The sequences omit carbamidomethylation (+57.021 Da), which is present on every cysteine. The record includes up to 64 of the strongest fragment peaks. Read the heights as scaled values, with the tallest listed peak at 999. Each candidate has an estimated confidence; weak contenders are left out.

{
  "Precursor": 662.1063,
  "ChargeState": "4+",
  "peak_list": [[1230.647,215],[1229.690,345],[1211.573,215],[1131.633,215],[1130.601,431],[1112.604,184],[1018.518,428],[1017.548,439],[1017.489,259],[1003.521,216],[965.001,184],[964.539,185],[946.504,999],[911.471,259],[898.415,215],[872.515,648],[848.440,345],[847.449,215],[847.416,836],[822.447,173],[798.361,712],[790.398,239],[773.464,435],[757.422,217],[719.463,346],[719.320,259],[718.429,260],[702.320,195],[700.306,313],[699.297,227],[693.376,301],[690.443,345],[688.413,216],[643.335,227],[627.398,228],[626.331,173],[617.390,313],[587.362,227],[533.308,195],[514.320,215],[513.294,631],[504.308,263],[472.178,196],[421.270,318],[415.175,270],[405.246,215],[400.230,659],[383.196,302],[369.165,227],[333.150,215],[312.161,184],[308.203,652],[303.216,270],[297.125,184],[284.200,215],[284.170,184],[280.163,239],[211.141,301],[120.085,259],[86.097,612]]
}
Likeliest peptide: LPPLPVTPGMEGAGVVIAVGEGVSDRK
ID confidence: 90%
Runners-up: none
Calculated mass: 2644.4258 Da; Error: -11.2 ppm; Matched intensity: 34%; Bonds covered: 11 of 26; Protein's organism: Homo sapiens; Measured neutral mass: 2644.396 Da
Marked peaks: y2 303.216; y7 790.398; y8 847.416; y9 946.504; y10 1017.548; y11 1130.601; y12 1229.690; y16^2+ 757.422; y20^3+ 643.335; b2 211.141; b9 872.515; y3-H2O 400.230; y11-H2O 1112.604; immonium L/I 86.097

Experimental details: The analysed material came from Homo sapiens. Digested with trypsin. MS/MS acquired on TripleTOF 5600.